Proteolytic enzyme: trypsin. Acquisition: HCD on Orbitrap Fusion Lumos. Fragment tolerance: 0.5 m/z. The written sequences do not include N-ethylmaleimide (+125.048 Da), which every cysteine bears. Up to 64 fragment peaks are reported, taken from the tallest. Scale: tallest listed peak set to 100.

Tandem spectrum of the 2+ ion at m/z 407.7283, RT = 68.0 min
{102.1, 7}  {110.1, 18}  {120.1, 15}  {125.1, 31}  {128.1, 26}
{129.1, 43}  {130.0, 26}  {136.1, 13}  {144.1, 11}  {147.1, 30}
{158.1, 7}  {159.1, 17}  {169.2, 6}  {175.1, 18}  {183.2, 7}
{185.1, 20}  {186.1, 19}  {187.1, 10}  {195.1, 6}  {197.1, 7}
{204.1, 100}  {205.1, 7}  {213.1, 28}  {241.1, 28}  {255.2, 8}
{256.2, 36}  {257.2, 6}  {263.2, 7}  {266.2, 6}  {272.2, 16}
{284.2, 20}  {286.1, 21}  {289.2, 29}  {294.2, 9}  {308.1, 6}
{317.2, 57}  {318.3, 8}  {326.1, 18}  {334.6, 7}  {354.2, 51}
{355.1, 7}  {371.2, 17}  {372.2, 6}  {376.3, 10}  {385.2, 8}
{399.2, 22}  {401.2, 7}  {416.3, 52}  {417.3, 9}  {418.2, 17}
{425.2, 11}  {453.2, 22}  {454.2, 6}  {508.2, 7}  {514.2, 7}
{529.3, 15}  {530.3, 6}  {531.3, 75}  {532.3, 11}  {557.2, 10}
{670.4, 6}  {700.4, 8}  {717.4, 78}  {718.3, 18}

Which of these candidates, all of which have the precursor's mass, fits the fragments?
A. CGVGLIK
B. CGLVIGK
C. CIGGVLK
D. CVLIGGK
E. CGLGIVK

It is B, CGLVIGK. Ion matches (b and y): 5 for A, 8 for B, 4 for C, 4 for D and 6 for E.

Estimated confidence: 0.99
Matched peaks:
129.1  y1-H2O
147.1  y1
204.1  y2
286.1  b2
317.2  y3
371.2  a3
399.2  b3
416.3  y4
417.3  y4+i
529.3  y5
530.3  y5+i